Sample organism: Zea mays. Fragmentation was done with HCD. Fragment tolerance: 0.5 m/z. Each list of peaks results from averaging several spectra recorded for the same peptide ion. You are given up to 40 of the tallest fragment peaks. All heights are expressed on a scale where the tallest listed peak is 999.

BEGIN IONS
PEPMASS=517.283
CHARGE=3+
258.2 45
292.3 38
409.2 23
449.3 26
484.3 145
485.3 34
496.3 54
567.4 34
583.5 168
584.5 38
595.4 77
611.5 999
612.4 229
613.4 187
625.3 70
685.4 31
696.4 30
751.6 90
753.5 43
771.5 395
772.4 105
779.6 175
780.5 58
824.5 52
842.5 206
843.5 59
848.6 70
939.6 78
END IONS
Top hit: VRLELPASAEAHEK, 90%
PTMs: none; Molecular formula: C67H112N20O22; Calculated monoisotopic mass: 1548.8260 Da; Share of listed intensity explained: 89%; Bond coverage: 5 of 13; Order not fixed by the main ion series: V1-L5, S8-A9, A11-K14
Fragment matches:
y4: 484.3
y4 isotope: 485.3
a5: 583.5
y5-H2O: 595.4
b5: 611.5
b5 isotope: 612.4
y5: 613.4
a7: 751.6
y7-H2O: 753.5
y7: 771.5
y7 isotope: 772.4
b7: 779.6
b7 isotope: 780.5
y8-H2O: 824.5
y8: 842.5
y8 isotope: 843.5
b8-H2O: 848.6
y9: 939.6